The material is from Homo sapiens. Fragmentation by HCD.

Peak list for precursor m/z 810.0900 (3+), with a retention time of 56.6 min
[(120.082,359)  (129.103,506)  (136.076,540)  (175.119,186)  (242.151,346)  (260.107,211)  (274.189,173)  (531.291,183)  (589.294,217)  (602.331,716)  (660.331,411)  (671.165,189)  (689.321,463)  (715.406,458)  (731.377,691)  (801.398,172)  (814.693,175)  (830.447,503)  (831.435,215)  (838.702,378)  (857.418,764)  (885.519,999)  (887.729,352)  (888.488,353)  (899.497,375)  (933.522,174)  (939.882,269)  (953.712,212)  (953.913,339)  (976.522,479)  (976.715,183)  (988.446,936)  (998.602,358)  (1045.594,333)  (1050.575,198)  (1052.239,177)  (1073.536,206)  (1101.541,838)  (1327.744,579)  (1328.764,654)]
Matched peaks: 175.119 is y1, 274.189 is y2, 531.291 is y5, 602.331 is y6, 689.321 is b6, 715.406 is y7, 857.418 is b8, 885.519 is y9, 988.446 is b9, 998.602 is y10, 1101.541 is b10, 1327.744 is y13
Candidate sequences:
* RTQTSDPAMLPTMIGLLAEAGVR (fairly confident, 90%)
Calculated mass: 2427.2614 Da; Matched intensity: 42%; Bond coverage: 11 of 22; Taxon: Homo sapiens; Residues whose order the peaks leave open: R1-D6, P7-A8, P11-M13, G15-L16, E19-G21